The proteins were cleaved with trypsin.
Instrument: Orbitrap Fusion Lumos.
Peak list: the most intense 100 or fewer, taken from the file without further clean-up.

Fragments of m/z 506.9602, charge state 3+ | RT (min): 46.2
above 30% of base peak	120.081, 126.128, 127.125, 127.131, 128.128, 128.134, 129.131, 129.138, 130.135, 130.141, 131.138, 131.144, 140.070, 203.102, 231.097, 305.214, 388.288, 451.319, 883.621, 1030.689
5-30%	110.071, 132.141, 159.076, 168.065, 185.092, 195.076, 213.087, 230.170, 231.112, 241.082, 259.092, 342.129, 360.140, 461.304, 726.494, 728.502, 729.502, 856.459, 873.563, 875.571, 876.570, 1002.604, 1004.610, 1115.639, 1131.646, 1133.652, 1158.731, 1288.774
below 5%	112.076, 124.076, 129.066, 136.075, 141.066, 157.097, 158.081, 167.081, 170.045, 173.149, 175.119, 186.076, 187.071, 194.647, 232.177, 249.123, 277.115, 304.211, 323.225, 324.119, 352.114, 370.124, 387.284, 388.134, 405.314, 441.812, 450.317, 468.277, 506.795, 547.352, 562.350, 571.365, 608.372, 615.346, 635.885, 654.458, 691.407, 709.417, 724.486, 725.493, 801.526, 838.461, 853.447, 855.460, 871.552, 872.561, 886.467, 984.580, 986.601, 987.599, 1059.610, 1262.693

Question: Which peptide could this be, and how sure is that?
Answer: TEEEFK(tmtpro)K(tmtpro)
Assignment confidence: confident, 98%

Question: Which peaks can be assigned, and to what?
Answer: y1 = 451.319, y2 = 883.621, y3 = 1030.689, y5 = 1288.774, y6++ = 709.417, b2 = 231.097, b3 = 360.140, y4-H2O++ = 571.365, y5-H2O++ = 635.885, b2-H2O = 213.087, b3-H2O = 342.129, a2 = 203.102, internal-EE-H2O = 241.082, internal-EE = 259.092, internal-EEE-H2O = 370.124, internal-EEE = 388.134, internal-EEFK(tmtpro) = 838.461, Imm-F = 120.081, whole tag = 305.214, reporter ion = 126.128, reporter ion = 127.125, reporter ion = 127.131, reporter ion = 128.128, reporter ion = 128.134, reporter ion = 129.131, reporter ion = 129.138, reporter ion = 130.135, reporter ion = 130.141, reporter ion = 131.138, reporter ion = 131.144, reporter ion = 132.141

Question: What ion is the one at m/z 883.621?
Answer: It is y2 at m/z 883.621: the last 2 residues (KK), charge 1+.

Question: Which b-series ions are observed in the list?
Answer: b2 and b3.

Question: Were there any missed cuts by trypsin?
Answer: The number of missed sites is 1: after K6.